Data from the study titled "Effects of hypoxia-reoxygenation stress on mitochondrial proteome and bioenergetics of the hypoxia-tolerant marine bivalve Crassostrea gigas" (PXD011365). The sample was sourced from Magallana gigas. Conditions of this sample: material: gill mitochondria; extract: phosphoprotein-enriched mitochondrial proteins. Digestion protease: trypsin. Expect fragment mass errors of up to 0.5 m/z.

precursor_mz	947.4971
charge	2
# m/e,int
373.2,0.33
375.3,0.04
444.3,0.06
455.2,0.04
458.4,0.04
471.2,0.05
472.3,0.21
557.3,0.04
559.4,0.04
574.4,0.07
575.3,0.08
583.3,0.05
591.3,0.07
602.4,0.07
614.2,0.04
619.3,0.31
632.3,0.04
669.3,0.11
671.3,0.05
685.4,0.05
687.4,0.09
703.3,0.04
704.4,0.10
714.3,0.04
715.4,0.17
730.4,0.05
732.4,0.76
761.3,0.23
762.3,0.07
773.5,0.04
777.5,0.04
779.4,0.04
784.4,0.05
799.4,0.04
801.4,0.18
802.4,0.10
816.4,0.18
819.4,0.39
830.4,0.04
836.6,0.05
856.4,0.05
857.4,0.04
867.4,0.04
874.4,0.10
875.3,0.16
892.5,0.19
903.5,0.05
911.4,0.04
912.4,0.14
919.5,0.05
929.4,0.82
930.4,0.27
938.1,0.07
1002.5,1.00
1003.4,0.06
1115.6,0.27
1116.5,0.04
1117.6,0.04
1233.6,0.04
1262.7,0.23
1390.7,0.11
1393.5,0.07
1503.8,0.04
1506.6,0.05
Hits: {"ENM[Oxidation]IQFLPQSMSLLVK": "99%"}
Modified residues: oxidation on M3
Monoisotopic mass: 1892.9740 Da
Error: +3.0 ppm
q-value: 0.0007
Species: Magallana gigas
Order taken from the database: E1-M3, P8-Q9, S10-M11, L13-K16
Annotation:
m/z 472.3: y4
m/z 559.4: y5
m/z 777.5: y7
m/z 1002.5: y9
m/z 1115.6: y10
m/z 1262.7: y11
m/z 1390.7: y12
m/z 1503.8: y13
m/z 779.4: b6
m/z 892.5: b7
m/z 455.2: y4-NH3
m/z 614.2: b5-H2O
m/z 761.3: b6-H2O
m/z 874.4: b7-H2O
m/z 875.3: b7-NH3
m/z 687.4: y12-H2O++ or y12-NH3++
m/z 1003.4: y9 13C
m/z 1116.5: y10 13C